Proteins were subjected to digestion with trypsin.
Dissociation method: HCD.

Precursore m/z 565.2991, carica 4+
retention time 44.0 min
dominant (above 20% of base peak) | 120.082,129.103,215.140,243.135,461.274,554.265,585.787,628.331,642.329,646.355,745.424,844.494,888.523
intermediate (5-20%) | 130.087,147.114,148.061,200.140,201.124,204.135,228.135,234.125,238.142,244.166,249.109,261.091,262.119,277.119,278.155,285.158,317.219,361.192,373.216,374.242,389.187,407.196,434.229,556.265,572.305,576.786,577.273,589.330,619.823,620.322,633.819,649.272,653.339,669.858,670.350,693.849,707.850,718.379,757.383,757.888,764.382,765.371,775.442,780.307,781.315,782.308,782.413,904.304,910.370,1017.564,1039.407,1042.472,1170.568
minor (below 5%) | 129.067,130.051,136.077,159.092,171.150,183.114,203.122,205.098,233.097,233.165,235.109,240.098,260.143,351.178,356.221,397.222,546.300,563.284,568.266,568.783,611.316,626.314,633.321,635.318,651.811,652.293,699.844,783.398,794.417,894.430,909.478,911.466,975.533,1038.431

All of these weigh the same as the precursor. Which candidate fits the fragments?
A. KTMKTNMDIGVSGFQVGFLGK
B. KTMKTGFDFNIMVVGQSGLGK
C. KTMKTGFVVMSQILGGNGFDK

Answer: B (KTMKTGFDFNIMVVGQSGLGK).

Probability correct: 0.99
Fragment annotation: y1 (147.114), y2 (204.135), y3 (317.219), y4 (374.242), y5 (461.274), y6 (589.330), y7 (646.355), y8 (745.424), y8++ (373.216), y9 (844.494), y10 (975.533), b3 (361.192), b10 (1170.568), b10++ (585.787), b11++ (642.329), b12++ (707.850), b13++ (757.383), y1-H2O (129.103), y1-NH3 (130.087), y6-NH3 (572.305), b10-H2O++ (576.786), b10-NH3++ (577.273), b11-NH3++ (633.819), NI-CO internal (200.140), GF internal (205.098), NI internal (228.135), TM internal (233.097), FN-CO internal (234.125), MK internal (260.143), FN internal (262.119), VGQ internal (285.158), imm. F (120.082), b13++ iso1 (757.888)